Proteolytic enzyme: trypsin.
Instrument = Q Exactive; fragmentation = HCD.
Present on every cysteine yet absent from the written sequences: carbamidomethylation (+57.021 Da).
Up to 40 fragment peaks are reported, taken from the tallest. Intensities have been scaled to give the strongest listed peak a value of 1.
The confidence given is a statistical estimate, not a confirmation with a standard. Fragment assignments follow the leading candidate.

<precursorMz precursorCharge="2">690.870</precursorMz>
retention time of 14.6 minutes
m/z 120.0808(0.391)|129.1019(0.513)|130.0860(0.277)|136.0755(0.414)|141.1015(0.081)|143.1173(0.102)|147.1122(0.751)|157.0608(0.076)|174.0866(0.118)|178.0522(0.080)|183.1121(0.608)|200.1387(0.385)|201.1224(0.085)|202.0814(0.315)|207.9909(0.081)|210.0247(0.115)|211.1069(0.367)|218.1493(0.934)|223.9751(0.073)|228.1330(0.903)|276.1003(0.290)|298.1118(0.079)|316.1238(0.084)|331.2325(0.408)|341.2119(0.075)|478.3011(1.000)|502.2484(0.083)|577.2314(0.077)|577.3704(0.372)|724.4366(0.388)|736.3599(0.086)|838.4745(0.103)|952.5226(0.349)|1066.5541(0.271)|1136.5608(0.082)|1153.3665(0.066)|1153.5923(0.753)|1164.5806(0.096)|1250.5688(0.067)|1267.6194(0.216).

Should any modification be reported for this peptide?
No, there is none to report.

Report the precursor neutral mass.
Using (m/z − 1.00728) × 2, the mass is 1379.725 Da.

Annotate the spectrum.
y1 at 147.1122; y2 at 218.1493; y3 at 331.2325; y4 at 478.3011; y5 at 577.3704; y6 at 724.4366; y7 at 838.4745; y8 at 952.5226; y9 at 1066.5541; y10 at 1153.5923; b2 at 228.1330; y1-H2O at 129.1019; y1-NH3 at 130.0860; y2-NH3 at 201.1224; y10-NH3 at 1136.5608; b2-NH3 at 211.1069; a2 at 200.1387; int(NS-CO) at 174.0866; int(NS) at 202.0814; int(NSN-H2O) at 298.1118; int(NSN) at 316.1238; imm F at 120.0808

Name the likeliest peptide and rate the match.
INSNNNFVFLAK, confident